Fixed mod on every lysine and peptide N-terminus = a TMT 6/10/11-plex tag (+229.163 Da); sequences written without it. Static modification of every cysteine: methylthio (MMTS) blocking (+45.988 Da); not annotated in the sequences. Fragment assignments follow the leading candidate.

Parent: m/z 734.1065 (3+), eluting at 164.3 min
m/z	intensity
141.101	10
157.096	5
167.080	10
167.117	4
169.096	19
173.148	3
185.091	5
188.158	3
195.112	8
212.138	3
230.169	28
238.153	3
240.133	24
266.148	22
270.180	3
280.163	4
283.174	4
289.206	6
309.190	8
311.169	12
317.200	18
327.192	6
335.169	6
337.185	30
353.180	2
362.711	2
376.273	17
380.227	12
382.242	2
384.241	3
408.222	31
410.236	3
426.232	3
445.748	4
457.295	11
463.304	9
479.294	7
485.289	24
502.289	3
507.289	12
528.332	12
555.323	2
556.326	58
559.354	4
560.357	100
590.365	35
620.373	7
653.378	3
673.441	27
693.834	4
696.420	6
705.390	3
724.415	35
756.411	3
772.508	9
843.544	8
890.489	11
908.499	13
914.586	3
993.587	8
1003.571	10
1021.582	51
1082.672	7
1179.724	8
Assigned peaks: 376.273 y1 +K, 463.304 y2 +S, 560.357 y3 +P, 673.441 y4 +L, 772.508 y5 +V, 843.544 y6 +A, 914.586 y7 +A, 1082.672 y9 +PA, 1179.724 y10 +P, 590.365 y10^2, 317.200 b1 +S, 485.289 b3 +PA, 556.326 b4 +A, 653.378 b5 +P, 724.415 b6 +A, 908.499 b8 +PS, 1021.582 b9 +L, 890.489 b8-H2O, 1003.571 b9-H2O, 289.206 a1, 457.295 a3, 528.332 a4, 696.420 a6, 993.587 a9, 141.101 int(PA-CO), 157.096 int(PS-CO), 167.080 int(PS-H2O), 167.117 int(PP-CO), 169.096 int(PA), 185.091 int(PS), 195.112 int(PP), 240.133 int(PAA), 266.148 int(PAP), 311.169 int(AAPA), 337.185 int(PAAP), 353.180 int(PAPS), 408.222 int(PAAPA), 410.236 int(PAAAV), 507.289 int(PPAAAV), 230.169 tag ion
Top hit: SPAAPAPSLPPAAAVLPSK
Posterior probability: 99%
Chemical formula: C96[13C]8H172N22[15N]2O27 | Bond coverage: 15 of 18 | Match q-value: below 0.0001 | Protein match: Reticulon-4 (Rtn4, Q9JK11) | Residues the ladder does not order: P2-A3, P7-S8, P11-A12

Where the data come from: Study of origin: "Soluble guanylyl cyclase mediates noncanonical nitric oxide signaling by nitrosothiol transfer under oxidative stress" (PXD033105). Species in the dataset: Mus musculus and Rattus norvegicus. The digesting enzyme was trypsin. Acquisition instrument: Q Exactive HF.